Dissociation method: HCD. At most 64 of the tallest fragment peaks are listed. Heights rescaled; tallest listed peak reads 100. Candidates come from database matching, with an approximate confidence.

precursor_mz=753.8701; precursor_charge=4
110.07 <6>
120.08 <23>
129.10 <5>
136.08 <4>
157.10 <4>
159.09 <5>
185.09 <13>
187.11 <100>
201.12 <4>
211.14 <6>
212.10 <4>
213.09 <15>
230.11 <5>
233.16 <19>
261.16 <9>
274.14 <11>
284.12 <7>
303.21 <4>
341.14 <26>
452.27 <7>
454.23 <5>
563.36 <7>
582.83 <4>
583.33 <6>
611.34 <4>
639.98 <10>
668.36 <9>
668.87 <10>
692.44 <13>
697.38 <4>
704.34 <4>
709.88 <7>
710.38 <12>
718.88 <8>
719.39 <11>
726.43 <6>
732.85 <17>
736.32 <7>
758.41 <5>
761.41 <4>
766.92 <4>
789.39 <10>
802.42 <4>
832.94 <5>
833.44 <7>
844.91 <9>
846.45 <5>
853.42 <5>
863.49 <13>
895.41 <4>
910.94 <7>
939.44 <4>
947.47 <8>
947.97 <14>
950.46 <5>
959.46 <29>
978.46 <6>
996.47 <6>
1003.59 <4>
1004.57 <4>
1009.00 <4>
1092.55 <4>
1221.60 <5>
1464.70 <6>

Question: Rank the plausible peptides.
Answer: {"FLTSGM(ox)TLEVPDQLGWENDHYFLRK": "99%"}

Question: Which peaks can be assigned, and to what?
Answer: 110.07 = imm H, 120.08 = imm F, 129.10 = y(1)-H2O, 136.08 = imm Y, 159.09 = imm W, 233.16 = a(2), 261.16 = b(2), 303.21 = y(2), 341.14 = int(PDQ), 454.23 = int(PDQL), 563.36 = y(4), 639.98 = y(15)^3, 704.34 = y(10)^2, 726.43 = y(5), 732.85 = y(11)^2, 736.32 = b(7)-H2O, 789.39 = y(12)^2, 844.91 = y(13)-NH3^2, 846.45 = y(6)-NH3, 853.42 = y(13)^2, 863.49 = y(6), 910.94 = y(14)^2, 950.46 = y(15)-H2O^2, 959.46 = y(15)^2, 978.46 = b(9)-H2O, 996.47 = b(9), 1009.00 = y(16)^2, 1092.55 = y(8), 1221.60 = y(9), 1464.70 = y(11)